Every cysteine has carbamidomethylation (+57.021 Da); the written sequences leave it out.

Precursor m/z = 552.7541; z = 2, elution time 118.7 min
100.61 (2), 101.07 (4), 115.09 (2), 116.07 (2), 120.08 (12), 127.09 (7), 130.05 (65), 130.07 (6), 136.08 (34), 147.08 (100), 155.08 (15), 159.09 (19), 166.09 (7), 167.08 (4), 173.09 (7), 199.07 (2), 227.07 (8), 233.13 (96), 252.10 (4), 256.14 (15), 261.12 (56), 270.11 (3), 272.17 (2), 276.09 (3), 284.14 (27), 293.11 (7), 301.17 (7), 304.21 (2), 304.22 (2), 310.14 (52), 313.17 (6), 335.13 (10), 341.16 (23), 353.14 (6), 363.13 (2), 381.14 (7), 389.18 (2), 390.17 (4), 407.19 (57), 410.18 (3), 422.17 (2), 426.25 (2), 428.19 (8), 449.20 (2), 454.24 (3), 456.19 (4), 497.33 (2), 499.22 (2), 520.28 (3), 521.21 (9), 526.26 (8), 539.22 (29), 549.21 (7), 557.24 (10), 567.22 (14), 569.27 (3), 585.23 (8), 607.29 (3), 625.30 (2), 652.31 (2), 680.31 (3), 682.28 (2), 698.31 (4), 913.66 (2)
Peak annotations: y1 +Q = 147.08, y2 +Y = 310.14, y3 +P = 407.19, y4 +I = 520.28, b5 = 585.23, b6 +I = 698.31, y1-17 = 130.05, y2-17 = 293.11, y3-18 = 389.18, y3-17 = 390.17, b2-18 = 227.07, b4-18 = 381.14, b5-18 = 567.22, b6-18 = 680.31, a5 = 557.24, int. GP-28 = 127.09, int. GP = 155.08, int. PY-28 = 233.13, int. PW-28 = 256.14, int. PY = 261.12, int. DGP = 270.11, int. PW = 284.14, int. GPW = 341.16, int. GPWI = 454.24, int. DGPW = 456.19, imm(Q) = 101.07, imm(Y) = 136.08, imm(W) = 159.09
Shortlist:
  EDGPWIPYQ 0.98
Mods: none
Elemental formula: C52H69N11O16
Calculated mass: 1103.4924 Da
Error: +1.2 ppm
Cleavages seen: 4 of 8
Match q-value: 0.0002
Protein: Laminin subunit gamma-1 (LAMC1, P11047)
Taxon: Homo sapiens
Neutral mass: 1103.494 Da
Peptide ends: one end was not made by the enzyme
Order not shown by the fragments: E1-W5

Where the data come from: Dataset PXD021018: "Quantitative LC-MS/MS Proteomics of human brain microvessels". Taxon: Homo sapiens. Sample conditions: material: brain microvessels; extract: tryptic peptides (FASP). Proteolysis was carried out with trypsin. Instrument: Q Exactive HF (fragmentation by HCD).